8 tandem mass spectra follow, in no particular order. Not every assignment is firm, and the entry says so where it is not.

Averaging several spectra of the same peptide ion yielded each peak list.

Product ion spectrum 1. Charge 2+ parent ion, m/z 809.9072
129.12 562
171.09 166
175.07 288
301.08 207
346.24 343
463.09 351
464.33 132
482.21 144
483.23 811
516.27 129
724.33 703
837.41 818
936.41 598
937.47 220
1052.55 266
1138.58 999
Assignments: y3 346.24, y4 483.23, y6 724.33, y7 837.41, y8 936.41, y10 1138.58, y1-18 129.12, b3-17 301.08, b4-18 463.09, y8 M+1 937.47
Candidate: DTTYSDVLLQHAQK
How sure: 0.90
Calculated monoisotopic mass: 1617.7999 Da
Matched intensity: 83%
Stretches of unproven order: D1-Y4, S5-D6, L9-Q10, A12-K14

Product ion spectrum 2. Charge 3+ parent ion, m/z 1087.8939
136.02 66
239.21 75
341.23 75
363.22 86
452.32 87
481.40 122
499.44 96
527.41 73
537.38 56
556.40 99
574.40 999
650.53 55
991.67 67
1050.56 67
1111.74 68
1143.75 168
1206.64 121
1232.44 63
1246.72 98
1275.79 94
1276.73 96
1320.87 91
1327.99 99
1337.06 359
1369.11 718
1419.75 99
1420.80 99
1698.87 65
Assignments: y5^2 239.21, y6 574.40, y9^2 452.32, y10 1050.56, y12 1206.64, y15 1419.75, y18 1698.87, y29^2 1369.11, y6-18 556.40, y26-18^2 1232.44
Candidate: ELGLLPGTPVGTSLIDAHAGGVGVM[Oxidation]ESIPDAGSK
How sure: 0.60

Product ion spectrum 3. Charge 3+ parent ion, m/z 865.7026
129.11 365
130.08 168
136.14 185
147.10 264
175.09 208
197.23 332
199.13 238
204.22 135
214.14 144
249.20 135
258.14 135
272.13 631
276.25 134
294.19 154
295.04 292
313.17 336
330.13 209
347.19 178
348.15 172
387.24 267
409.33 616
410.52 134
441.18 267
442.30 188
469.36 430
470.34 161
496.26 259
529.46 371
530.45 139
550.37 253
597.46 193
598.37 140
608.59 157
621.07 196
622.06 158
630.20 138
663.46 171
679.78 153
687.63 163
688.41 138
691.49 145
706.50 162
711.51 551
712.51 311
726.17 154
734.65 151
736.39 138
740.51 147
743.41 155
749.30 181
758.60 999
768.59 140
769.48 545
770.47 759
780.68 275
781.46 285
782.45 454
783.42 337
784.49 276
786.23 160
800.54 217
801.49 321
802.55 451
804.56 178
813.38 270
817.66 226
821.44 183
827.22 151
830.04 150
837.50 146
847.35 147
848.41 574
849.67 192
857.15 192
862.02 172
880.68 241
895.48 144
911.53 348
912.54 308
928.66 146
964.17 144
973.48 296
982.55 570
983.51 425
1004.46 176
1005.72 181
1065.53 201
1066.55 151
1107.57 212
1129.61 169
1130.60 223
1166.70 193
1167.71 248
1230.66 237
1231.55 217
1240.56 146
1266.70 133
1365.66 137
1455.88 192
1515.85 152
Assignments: y1 175.09, y2 272.13, y3 409.33, y4 496.26, y5 597.46, y7 783.42, y9 983.51, y10 1130.60, y15^2 837.50, y8-17 895.48, b2-18 199.13, b3-18 313.17, y3 M+1 410.52
Candidate: ESNQQTM[Oxidation]SDLDVTM[Oxidation]AEAN[Deamidated]TSHPR
How sure: 0.60
Other contenders: ESNQQ[Deamidated]TM[Oxidation]SDLDVTM[Oxidation]AEANTSHPR 0.30; ESNQ[Deamidated]QTM[Oxidation]SDLDVTM[Oxidation]AEANTSHPR 0.05
The site of the modification is ambiguous.

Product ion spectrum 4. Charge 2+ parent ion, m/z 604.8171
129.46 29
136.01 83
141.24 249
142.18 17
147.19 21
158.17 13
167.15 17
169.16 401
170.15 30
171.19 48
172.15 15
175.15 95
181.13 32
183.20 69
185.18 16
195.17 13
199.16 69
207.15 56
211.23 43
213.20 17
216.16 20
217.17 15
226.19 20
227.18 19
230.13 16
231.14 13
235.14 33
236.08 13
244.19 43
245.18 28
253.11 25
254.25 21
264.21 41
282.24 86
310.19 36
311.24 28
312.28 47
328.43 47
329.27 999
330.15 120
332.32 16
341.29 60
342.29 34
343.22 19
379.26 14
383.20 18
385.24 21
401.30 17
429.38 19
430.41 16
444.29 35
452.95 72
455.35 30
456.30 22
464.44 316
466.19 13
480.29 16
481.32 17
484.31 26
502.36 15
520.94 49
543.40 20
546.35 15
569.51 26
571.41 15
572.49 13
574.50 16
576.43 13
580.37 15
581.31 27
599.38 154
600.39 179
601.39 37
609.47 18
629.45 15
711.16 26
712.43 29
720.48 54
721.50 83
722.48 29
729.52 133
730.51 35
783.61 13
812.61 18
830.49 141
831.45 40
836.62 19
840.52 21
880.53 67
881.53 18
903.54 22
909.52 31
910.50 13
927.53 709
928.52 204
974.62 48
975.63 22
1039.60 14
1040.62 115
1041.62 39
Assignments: y1 175.15, y3 329.27, y4 444.29, y6 600.39, y7 729.52, y8 830.49, y9 927.53, y9^2 464.44, y10 1040.62, y10^2 520.94, y11^2 569.51, b2 169.16, b3 282.24, b9 880.53, y3-17 312.28, y7-17 712.43, y9-18 909.52, b3-18 264.21, a2 141.24, y6 M+1 601.39, y7 M+1 730.51, y8 M+1 831.45, b9 M+1 881.53, y9 M+1 928.52, y10 M+1 1041.62
Candidate: APLPTEGVDPGR
How sure: 0.99
Calculated monoisotopic mass: 1207.6197 Da
Matched intensity: 65%
Stretches of unproven order: G7-V8, P10-G11

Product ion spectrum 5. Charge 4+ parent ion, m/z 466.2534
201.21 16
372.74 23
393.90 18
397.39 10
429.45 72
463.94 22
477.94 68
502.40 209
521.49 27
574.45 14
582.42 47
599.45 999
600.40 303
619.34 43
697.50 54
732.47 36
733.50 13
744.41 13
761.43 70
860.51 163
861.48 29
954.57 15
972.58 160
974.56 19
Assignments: y4 502.40, y5 599.45, b9 972.58, y5-17 582.42, b9-18^2 477.94, a6 619.34, a7 732.47, y5 M+1 600.40
Candidate: ADEHGHLVIPPPPVIDR
How sure: 0.90
Calculated monoisotopic mass: 1860.9846 Da
Matched intensity: 76%
Stretches of unproven order: A1-I9, V14-R17

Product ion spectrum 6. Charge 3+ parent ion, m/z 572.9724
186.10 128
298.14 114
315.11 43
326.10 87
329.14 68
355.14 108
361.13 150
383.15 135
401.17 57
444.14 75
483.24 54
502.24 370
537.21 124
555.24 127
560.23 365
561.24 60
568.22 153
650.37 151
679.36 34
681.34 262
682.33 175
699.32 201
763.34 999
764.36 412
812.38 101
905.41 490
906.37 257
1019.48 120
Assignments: y5 502.24, y8 763.34, y10 905.41, b4 401.17, b7 699.32, b8 812.38, b15^2 679.36, y10-18^2 444.14, b4-18 383.15, b6-18 568.22, b7-18 681.34, y8 M+1 764.36, y10 M+1 906.37
Candidate: DATLNALIAAGFGAAGQR
How sure: 0.90
Calculated monoisotopic mass: 1715.8955 Da
Matched intensity: 65%
Stretches of unproven order: D1-L4, N5-L7, G11-G13, G16-R18

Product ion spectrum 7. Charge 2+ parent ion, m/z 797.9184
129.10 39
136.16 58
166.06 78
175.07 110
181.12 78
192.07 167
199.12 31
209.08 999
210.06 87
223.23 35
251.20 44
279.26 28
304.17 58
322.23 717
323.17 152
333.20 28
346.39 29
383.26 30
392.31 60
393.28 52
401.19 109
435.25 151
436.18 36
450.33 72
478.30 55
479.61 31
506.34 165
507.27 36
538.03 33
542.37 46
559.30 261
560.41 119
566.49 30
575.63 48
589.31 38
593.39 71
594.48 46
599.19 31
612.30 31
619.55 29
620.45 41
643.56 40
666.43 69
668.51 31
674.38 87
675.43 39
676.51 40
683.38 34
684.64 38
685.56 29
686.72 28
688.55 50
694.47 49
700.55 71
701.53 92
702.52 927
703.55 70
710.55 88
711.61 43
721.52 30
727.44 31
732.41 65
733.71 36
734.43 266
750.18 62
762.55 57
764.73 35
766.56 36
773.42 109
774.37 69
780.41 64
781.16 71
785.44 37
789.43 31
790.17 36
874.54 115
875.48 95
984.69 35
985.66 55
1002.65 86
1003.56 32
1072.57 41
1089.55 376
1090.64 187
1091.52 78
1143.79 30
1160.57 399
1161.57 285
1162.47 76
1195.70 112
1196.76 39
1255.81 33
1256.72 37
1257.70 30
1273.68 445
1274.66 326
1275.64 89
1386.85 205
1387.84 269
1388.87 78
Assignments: y1 175.07, y4 559.30, y5 674.38, y6 773.42, y7 874.54, y8 1002.65, y9 1089.55, y10 1160.57, y11 1273.68, y12 1386.85, b2 209.08, b3 322.23, b4 435.25, b5 506.34, b6 593.39, b7 721.52, y4-17 542.37, y9-17 1072.57, y11-17 1256.72, b2-17 192.07, b3-18 304.17, a2 181.12, a5 478.30, b4 M+1 436.18, b5 M+1 507.27, y4 M+1 560.41, y5 M+1 675.43, y6 M+1 774.37, y8 M+1 1003.56, y9 M+1 1090.64, y10 M+1 1161.57, y11-17 M+1 1257.70, y11 M+1 1274.66
Candidate: AHILASQTVDQQQR
How sure: 0.99
Calculated monoisotopic mass: 1593.8223 Da
Matched intensity: 55%
Stretches of unproven order: A1-H2

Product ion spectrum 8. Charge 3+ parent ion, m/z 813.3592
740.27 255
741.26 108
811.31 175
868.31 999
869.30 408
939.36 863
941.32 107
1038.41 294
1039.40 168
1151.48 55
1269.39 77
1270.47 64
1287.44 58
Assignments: y6 740.27, y7 811.31, y8 868.31, y9 939.36, y10 1038.41, y11 1151.48, b12 1287.44, b12-18 1269.39, y6 M+1 741.26, y8 M+1 869.30, y10 M+1 1039.40, b12-18 M+1 1270.47
Candidate: DSVFDFTSADDSLVAGAEDSSFR
How sure: 0.90
Calculated monoisotopic mass: 2437.0557 Da
Matched intensity: 97%
Stretches of unproven order: D1-S12, E18-R23

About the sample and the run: Material from Zea mays was analysed. The spectra were recorded with HCD fragmentation. Fragment tolerance: 0.5 m/z.